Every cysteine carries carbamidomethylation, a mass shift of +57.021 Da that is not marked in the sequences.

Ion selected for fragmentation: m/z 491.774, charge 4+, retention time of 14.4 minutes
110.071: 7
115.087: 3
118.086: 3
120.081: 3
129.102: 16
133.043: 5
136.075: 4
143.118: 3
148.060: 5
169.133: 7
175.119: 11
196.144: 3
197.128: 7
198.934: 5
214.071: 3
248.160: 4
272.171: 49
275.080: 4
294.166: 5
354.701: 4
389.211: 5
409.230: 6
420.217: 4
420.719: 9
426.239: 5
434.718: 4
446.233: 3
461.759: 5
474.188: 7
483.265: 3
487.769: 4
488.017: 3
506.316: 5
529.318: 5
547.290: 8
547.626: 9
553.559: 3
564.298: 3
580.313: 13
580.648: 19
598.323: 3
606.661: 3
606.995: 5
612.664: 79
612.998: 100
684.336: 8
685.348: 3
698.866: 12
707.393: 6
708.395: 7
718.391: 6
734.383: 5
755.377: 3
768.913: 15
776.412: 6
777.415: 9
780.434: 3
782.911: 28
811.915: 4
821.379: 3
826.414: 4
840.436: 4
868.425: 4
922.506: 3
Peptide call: KPVSRPATAAAAAAGSREPR - 90%
Mods: none; Elemental formula: C82H142N30O26; Calculated monoisotopic mass: 1963.0712 Da; Matched intensity: 54%; Backbone bonds with an ion: 7 of 19; Source protein: ATP-dependent RNA helicase DHX29 (DHX29, Q7Z478); Protein's organism: Homo sapiens; Precursor neutral mass: 1963.067 Da
Fragment annotation: y1 at 175.12; y2 at 272.17; y17^3 at 547.29; y17^3 isotope at 547.63; y12^2 at 564.30; y18^3 at 580.31; y18^3 isotope at 580.65; y19^3 at 612.66; y19^3 isotope at 613.00; y6-NH3 at 684.34; y15^2 at 698.87; y7-NH3 at 755.38; y17-NH3^2 at 811.92; y8-NH3 at 826.41

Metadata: The sample comes from Homo sapiens. Recorded for this sample: strain: HEK293; material: cells; extract: total proteome; method: SILAC labelling; fraction: 03. Proteins were subjected to digestion with trypsin. Dissociation method: HCD.